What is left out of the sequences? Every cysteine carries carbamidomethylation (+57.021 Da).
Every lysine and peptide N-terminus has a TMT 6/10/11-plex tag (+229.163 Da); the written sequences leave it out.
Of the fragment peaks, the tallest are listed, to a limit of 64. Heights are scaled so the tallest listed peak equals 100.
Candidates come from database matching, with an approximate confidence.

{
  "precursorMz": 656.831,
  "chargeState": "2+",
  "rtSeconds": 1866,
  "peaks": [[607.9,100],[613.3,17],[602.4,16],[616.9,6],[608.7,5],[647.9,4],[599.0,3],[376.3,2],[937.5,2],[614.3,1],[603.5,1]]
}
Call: EAGGS(ph)EPK
Est. probability: 0.90
Other contenders: n/a
Mods: phosphorylation on S5
Elemental formula: C47[13C]8H92N11[15N]2O21P
Monoisotopic mass: 1311.6477 Da
Explained intensity: 90%
Taxon: Mus musculus
Assigned peaks: 376.3 (y1); 602.4 (y3); 613.3 (b5-H3PO4); 607.9 (parent-H3PO4++); 647.9 (parent-H2O++); 603.5 (y3 isotope); 614.3 (b5-H3PO4 isotope)

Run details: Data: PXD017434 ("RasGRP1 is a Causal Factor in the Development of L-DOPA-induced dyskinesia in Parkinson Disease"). Sample organism: Mus musculus. The sample: material: striatum; treatment: L-DOPA; extract: phosphopeptide enrichment (Fe-NTA). Digestion protease: trypsin. Acquisition: CID on Orbitrap Fusion. Fragment masses are of low resolution, good to about 0.5 m/z.